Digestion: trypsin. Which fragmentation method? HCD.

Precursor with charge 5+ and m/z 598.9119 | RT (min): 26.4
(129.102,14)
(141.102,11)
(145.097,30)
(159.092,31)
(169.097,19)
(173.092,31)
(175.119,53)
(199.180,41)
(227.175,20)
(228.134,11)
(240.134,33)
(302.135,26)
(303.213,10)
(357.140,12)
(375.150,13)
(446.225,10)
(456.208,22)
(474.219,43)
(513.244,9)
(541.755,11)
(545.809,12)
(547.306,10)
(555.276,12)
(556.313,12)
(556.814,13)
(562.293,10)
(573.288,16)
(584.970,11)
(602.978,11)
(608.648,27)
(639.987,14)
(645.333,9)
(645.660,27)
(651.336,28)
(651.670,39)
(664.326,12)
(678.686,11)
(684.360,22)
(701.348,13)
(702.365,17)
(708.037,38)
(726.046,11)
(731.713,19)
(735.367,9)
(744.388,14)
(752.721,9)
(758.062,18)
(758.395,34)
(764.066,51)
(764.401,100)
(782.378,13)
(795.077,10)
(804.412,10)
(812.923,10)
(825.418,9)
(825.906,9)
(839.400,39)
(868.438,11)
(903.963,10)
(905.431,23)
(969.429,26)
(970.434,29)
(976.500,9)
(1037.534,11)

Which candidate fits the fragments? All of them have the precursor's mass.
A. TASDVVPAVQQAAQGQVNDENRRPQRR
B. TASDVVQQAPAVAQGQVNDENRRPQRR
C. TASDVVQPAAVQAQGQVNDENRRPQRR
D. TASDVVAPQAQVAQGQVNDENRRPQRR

Option C, TASDVVQPAAVQAQGQVNDENRRPQRR. Per candidate, the matched b and y ions number 9 for A, 11 for B, 16 for C and 11 for D.

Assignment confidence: 99%
Assignments:
175.119 → y1
556.313 → y8^2
812.923 → y13^2
584.970 → y14^3
608.648 → y15^3
976.500 → y16^2
651.336 → y16^3
684.360 → y17^3
708.037 → y18^3
731.713 → y19^3
764.066 → y20^3
173.092 → b2
375.150 → b4
474.219 → b5
573.288 → b6
701.348 → b7
547.306 → y8-18^2
804.412 → y13-17^2
868.438 → y14-17^2
903.963 → y15-17^2
357.140 → b4-18
456.208 → b5-18
555.276 → b6-18
145.097 → a2
446.225 → a5
240.134 → internal PAA
302.135 → internal SDV
556.814 → y8^2 13C
651.670 → y16^3 13C
764.401 → y20^3 13C